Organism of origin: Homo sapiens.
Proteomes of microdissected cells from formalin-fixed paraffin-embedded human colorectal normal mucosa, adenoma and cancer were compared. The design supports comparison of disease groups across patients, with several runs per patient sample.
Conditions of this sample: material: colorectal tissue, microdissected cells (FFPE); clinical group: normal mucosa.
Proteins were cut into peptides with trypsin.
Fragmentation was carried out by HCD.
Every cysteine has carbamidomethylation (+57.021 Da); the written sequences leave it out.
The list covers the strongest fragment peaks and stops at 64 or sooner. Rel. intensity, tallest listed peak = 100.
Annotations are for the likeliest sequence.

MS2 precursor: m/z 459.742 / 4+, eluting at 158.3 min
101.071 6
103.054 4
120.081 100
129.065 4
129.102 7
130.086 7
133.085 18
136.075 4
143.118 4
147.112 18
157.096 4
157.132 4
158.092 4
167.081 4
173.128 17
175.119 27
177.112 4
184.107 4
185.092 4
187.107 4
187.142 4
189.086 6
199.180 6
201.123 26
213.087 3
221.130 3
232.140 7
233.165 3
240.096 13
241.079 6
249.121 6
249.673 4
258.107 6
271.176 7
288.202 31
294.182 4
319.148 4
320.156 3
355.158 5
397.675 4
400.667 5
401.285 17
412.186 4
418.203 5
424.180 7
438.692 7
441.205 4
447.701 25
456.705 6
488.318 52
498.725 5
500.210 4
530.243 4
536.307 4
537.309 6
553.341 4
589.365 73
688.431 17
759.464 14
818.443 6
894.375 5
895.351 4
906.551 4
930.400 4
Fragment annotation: y1 +R 175.12, y2 +L 288.20, y3 +I 401.29, y4 +S 488.32, y5 +T 589.37, y6 +V 688.43, y7 +A 759.46, b2 +QE 258.11, b3 +P 355.16, b9 930.40, y1-NH3 158.09, y2-NH3 271.18, b2-H2O 240.10, b2-NH3 241.08, b4-H2O 424.18, a1 101.07, internal PS-CO 157.10, internal PS-H2O 167.08, internal VT-CO 173.13, internal PS 185.09, internal TS 189.09, internal VT 201.12, internal TF-CO 221.13, internal TF 249.12, imm(F) 120.08
Possible sequences:
1. QEPSQGTTTFAVTSILR | 99%
Modified residues: none
Calculated mass: 1834.9425 Da
Residues whose order the peaks leave open: Q1-E2, S4-T9